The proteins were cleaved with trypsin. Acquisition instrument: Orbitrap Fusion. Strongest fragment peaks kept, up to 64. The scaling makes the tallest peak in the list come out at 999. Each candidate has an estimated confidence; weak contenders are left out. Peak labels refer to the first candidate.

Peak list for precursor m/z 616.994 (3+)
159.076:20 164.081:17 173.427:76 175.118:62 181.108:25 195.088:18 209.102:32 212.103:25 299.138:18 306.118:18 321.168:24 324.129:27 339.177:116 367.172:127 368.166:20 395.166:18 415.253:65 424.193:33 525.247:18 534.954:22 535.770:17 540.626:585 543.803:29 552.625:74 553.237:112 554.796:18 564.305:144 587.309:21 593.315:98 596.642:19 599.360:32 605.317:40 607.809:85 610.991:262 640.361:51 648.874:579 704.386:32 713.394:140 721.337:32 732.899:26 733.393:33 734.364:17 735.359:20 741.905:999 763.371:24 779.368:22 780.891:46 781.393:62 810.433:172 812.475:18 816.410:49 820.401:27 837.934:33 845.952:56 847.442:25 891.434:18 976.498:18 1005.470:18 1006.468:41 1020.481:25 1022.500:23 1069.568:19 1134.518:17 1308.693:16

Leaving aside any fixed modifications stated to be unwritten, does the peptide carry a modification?
None to report.

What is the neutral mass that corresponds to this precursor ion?
Taking the proton mass 1.00728 off the m/z and then multiplying by 3 gives 1847.960 Da.

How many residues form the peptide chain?
18 amino acid residues.

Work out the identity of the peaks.
159.076,b2
175.118,y1
181.108,internal AH-28
195.088,internal HG
209.102,internal AH
212.103,b3-18
306.118,internal HGE-18
324.129,internal HGE
339.177,a4
367.172,b4
395.166,internal AHGE
415.253,y7^2
424.193,b5
540.626,y15^3
543.803,y10^2
553.237,b6
564.305,y16^3
593.315,y17^3
599.360,y5-17
610.991,p-18^3
640.361,y12-17^2
648.874,y12^2
704.386,y13-18^2
713.394,y13^2
732.899,y14-18^2
733.393,y14-17^2
741.905,y14^2
763.371,b8
810.433,y15^2
812.475,y7-17
820.401,b9
837.934,b17^2
845.952,y16^2
891.434,b10
1020.481,b11
1069.568,y10-17
1134.518,b12

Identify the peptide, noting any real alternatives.
ASAHGEPLGAENVTALRR (confident)